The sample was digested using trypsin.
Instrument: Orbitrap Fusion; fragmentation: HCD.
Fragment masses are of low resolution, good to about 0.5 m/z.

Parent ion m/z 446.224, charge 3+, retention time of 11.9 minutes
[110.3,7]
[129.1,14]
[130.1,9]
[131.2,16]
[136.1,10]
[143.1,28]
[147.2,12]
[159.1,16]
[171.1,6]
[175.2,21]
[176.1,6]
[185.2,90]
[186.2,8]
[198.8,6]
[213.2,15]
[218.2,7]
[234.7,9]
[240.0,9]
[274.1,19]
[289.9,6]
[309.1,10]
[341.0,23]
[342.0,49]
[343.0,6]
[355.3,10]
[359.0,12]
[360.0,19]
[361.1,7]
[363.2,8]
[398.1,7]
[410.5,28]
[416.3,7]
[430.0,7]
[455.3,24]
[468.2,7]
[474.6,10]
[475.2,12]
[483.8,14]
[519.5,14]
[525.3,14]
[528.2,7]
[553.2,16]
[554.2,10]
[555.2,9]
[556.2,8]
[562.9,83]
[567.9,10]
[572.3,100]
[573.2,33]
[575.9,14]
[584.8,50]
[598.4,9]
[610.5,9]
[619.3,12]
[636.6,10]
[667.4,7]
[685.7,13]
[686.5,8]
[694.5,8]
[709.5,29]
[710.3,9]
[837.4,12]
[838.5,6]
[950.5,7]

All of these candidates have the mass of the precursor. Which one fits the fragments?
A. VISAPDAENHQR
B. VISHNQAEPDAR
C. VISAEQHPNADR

The answer is C.

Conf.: 0.99
Explained peaks: 110.3 is Imm-H, 175.2 is y1, 185.2 is a2, 213.2 is b2, 355.3 is y6++, 475.2 is y4, 483.8 is y8++, 519.5 is y9++, 562.9 is y10++, 572.3 is y5, 573.2 is y5 13C, 619.3 is y11++, 709.5 is y6, 710.3 is y6 13C, 837.4 is y7, 838.5 is y7 13C